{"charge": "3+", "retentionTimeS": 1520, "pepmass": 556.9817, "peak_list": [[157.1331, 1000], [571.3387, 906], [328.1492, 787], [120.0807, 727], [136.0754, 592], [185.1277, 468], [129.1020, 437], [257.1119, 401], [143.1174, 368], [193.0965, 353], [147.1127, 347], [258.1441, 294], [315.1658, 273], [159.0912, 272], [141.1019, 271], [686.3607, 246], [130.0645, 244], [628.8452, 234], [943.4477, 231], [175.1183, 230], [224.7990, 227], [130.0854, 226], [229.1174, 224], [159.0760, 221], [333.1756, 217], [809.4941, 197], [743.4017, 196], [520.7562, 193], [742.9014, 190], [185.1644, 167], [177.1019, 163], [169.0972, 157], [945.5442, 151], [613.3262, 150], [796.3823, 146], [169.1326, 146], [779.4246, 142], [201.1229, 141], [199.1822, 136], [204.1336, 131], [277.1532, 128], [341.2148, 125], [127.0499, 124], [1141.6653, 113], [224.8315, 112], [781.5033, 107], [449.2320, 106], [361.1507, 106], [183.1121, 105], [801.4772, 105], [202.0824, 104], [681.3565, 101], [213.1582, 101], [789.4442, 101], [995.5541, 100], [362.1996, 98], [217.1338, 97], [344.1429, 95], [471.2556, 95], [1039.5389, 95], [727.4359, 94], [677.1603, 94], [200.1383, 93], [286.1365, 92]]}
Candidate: ALLDDPVFRPLVE(cam)K
Probability correct: 75%
Other possibilities: anything else, probability 25%
Observed mass: 1667.923 Da
Peaks accounted for: 120.0807 -> imm F; 129.1020 -> y1-H2O; 130.0854 -> y1-NH3; 147.1127 -> y1; 157.1331 -> a2; 185.1277 -> b2; 315.1658 -> y2-H2O; 333.1756 -> y2; 344.1429 -> int. LDD; 571.3387 -> y9²⁺; 628.8452 -> y10²⁺; 686.3607 -> y11²⁺; 742.9014 -> y12²⁺; 743.4017 -> y12²⁺ isotope; 945.5442 -> y7; 1141.6653 -> y9

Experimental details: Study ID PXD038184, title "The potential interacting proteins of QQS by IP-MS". Species: Arabidopsis thaliana. Sample conditions: material: anthers; time: flower stage 12-15; extract: immunoprecipitate. Protein cleavage by trypsin. Fragment spectra were generated by HCD and measured on LTQ.